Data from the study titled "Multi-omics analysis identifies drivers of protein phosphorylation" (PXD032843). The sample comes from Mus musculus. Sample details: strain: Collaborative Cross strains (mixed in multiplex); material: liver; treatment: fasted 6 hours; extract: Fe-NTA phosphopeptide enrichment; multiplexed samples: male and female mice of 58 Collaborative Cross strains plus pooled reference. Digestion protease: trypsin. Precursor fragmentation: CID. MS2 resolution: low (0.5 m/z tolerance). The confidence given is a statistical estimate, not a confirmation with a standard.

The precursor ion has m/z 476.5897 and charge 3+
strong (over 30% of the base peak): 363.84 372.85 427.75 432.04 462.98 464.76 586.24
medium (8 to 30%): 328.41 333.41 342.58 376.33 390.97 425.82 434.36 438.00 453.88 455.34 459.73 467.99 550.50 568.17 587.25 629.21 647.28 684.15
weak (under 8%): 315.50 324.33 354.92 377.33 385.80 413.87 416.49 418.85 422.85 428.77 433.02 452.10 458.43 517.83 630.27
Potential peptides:
1) [+229.1629]-S[+79.9663]LSSPPSSK[+229.1629] (prob. 0.65)
2) [+229.1629]-SLS[+79.9663]SPPSSK[+229.1629] (prob. 0.20)
3) [+229.1629]-SLSS[+79.9663]PPSSK[+229.1629] (prob. 0.15)
Precursor neutral mass: 1426.747 Da
Peak identities (first sequence): 372.85 -> y5++ | 586.24 -> b4-H3PO4 | 462.98 -> y2 | 376.33 -> y1 | 434.36 -> b7-H3PO4++ | 459.73 -> y7++ | 390.97 -> b6-H3PO4++ or b5++ | 342.58 -> b4++ or b5-H3PO4++ | 647.28 -> y4 | 684.15 -> b4 | 587.25 -> b4-H3PO4 M+1 | 377.33 -> y1 M+1 | 324.33 -> y4++